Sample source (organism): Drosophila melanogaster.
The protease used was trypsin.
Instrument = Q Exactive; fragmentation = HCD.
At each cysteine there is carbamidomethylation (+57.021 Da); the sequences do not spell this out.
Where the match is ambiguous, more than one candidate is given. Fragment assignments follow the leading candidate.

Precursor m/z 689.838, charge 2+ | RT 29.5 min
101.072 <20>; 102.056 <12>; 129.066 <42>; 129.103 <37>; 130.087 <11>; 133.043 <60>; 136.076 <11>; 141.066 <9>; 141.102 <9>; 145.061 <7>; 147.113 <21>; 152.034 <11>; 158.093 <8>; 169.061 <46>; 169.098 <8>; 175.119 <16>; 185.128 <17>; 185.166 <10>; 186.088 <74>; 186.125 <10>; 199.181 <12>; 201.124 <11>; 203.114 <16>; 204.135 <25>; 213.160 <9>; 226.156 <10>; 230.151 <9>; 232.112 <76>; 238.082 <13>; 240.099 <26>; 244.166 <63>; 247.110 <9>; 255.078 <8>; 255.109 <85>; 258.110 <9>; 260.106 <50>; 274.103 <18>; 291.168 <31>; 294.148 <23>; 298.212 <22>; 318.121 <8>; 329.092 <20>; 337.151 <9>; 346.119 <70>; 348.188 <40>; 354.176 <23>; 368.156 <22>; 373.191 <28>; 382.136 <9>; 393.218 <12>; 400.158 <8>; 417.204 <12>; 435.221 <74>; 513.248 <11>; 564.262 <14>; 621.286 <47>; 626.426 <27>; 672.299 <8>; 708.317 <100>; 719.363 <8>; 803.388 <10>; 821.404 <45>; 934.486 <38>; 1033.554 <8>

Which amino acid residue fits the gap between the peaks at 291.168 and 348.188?
The difference is 57.020, which corresponds to glycine (G), residue mass 57.021.

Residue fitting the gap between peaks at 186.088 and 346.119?
Spacing 160.031 -> cysteine (C) with carbamidomethylation, residue mass 160.031.

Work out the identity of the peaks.
y1 +K = 147.11, y2 +G = 204.14, y3 +S = 291.17, y4 +G = 348.19, y5 +S = 435.22, y6 +E = 564.26, y7 +G = 621.29, y8 +S = 708.32, y9 +I = 821.40, y10 +L = 934.49, y11 +V = 1033.55, b2 +GQ = 186.09, b3 +C = 346.12, y1-18 = 129.10, y1-17 = 130.09, y2-18 = 186.13, y9-18 = 803.39, b2-17 = 169.06, b3-17 = 329.09, a2 = 158.09, a3 = 318.12, internal-SG = 145.06, internal-VL-28 = 185.17, internal-IS = 201.12, internal-VL = 213.16, internal-CV-28 = 232.11, internal-CV = 260.11, internal-SGE = 274.10, internal-CVL = 373.19, Imm-Q = 101.07, Imm-E = 102.06, Imm-C(cam) = 133.04

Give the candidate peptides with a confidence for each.
  GQCVLISGESGSGK, probability 0.99

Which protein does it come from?
Unconventional myosin IC (Myo61F, Q23979), residues 107 to 120 (shared; other genes: 1).

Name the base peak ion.
The identity of the m/z 708.317 peak is y8: the last 8 residues (SGESGSGK), charge 1+.